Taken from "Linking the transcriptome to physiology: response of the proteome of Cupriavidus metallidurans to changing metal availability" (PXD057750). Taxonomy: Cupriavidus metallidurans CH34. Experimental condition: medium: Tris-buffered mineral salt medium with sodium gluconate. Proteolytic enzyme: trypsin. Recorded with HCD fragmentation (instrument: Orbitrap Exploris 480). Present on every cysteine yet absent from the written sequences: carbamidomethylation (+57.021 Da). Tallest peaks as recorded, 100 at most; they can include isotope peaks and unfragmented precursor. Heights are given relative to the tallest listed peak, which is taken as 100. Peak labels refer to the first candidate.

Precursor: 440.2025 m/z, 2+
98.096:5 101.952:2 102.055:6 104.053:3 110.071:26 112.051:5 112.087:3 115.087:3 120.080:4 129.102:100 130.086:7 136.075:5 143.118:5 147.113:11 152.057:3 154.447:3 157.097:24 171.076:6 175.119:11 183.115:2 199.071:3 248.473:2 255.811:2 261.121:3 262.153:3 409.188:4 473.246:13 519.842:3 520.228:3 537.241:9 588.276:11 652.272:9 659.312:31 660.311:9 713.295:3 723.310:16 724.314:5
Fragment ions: imm M (104.05) | imm R-NH3 (112.09) | a2 (129.10) | b2 (157.10) | y1 (175.12) | y2 (262.15) | y3 (409.19) | y4-CH4SO (473.25) | y4 (537.24) | y5-CH4SO (588.28) | y5 (652.27) | y6-CH4SO (659.31) | y6-CH4SO iso1 (660.31) | y6 (723.31) | y6 iso1 (724.31)
Sequence: GVADQM[Oxidation]SR
Confidence: very strong
Competing matches: n/a
Formula: C33H58N12O14S
Calculated monoisotopic mass: 878.3916 Da
Explained intensity: 69%
Bond coverage: 6 of 7
Species: Cupriavidus metallidurans
Order not shown by the fragments: G1-V2